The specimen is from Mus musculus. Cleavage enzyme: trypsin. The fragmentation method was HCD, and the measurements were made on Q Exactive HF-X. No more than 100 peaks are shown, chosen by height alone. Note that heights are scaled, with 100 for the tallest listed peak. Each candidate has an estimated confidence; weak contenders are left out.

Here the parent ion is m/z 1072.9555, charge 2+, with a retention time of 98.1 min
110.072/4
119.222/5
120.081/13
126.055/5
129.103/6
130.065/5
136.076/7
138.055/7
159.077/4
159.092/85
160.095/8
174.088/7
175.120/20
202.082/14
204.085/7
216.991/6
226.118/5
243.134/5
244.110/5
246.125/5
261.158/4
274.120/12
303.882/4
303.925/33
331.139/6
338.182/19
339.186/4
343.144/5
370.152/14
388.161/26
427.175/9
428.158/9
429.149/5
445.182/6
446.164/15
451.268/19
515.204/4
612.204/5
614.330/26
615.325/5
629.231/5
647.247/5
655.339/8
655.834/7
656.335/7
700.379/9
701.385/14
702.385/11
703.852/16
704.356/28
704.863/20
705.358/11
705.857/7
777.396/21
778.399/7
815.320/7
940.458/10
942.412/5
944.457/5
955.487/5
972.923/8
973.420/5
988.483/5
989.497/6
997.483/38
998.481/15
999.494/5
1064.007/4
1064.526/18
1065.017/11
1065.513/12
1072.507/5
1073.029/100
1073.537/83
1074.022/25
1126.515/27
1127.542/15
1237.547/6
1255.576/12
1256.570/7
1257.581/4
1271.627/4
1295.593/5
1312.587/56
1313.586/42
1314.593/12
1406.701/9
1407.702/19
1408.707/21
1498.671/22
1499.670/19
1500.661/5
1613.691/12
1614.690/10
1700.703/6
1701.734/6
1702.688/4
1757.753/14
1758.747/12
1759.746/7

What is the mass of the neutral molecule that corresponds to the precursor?
2143.896 Da [(m/z − 1.00728) × 2].

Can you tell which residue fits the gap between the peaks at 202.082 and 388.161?
The peaks are 186.079 apart, matching tryptophan (W) with residue mass 186.079.

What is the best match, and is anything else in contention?
NSWGSDWGEEGYYYLYR
Confidence: 99%

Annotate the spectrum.
136.076,immonium Y
159.092,immonium W
160.095,immonium W iso1
174.088,a2
175.120,y1
202.082,b2
244.110,WG internal
246.125,SW-CO internal
274.120,SW internal
331.139,SWG internal
338.182,y2
339.186,y2 iso1
370.152,b3-H2O
388.161,b3
427.175,b4-H2O
428.158,b4-NH3
445.182,b4
451.268,y3
614.330,y4
629.231,b6-H2O
647.247,b6
777.396,y5
778.399,y5 iso1
815.320,b7-H2O
940.458,y6
997.483,y7
998.481,y7 iso1
1126.515,y8
1237.547,y9-H2O
1255.576,y9
1256.570,y9 iso1
1257.581,y9 iso2
1312.587,y10
1313.586,y10 iso1
1314.593,y10 iso2
1498.671,y11
1499.670,y11 iso1
1500.661,y11 iso2
1613.691,y12
1614.690,y12 iso1
1700.703,y13
1757.753,y14
1758.747,y14 iso1
1759.746,y14 iso2